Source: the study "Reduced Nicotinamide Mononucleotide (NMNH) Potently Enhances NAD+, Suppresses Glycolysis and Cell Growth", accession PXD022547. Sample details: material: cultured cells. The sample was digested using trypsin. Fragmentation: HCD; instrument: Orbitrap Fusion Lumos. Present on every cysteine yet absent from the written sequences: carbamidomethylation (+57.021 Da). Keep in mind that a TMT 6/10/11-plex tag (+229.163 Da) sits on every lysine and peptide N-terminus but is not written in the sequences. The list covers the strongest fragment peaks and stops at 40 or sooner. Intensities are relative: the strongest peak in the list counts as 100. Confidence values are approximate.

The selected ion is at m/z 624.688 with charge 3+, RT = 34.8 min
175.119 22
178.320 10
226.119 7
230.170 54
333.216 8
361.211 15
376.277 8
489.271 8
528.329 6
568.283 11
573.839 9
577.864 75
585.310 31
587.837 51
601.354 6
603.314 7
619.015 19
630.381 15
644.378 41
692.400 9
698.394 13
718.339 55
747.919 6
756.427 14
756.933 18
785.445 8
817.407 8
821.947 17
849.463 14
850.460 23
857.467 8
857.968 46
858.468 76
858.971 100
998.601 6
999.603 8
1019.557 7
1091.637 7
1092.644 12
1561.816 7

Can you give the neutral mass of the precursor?
1871.042 Da, i.e. (m/z − 1.00728) × 3.

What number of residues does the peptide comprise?
12 residues long.

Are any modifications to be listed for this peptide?
No modification to report.

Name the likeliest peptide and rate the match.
{"MQNDVKLPQGQR": 0.99}

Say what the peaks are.
175.119 y1 | 226.119 internal PQ | 230.170 cleaved tag | 333.216 a1 | 361.211 b1 | 489.271 b2 | 528.329 y7^2+ | 568.283 y5-NH3 | 577.864 y8^2+ | 585.310 y5 | 587.837 b6^2+ | 603.314 b3 | 619.015 prec-NH3^3+ | 644.378 b7^2+ | 692.400 y10^2+ | 698.394 y6 | 718.339 b4 | 756.427 y11^2+ | 756.933 b9^2+ | 785.445 b10^2+ | 817.407 b5

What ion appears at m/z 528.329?
That peak, m/z 528.329, is y7^2+: the last 7 residues (KLPQGQR), charge 2+.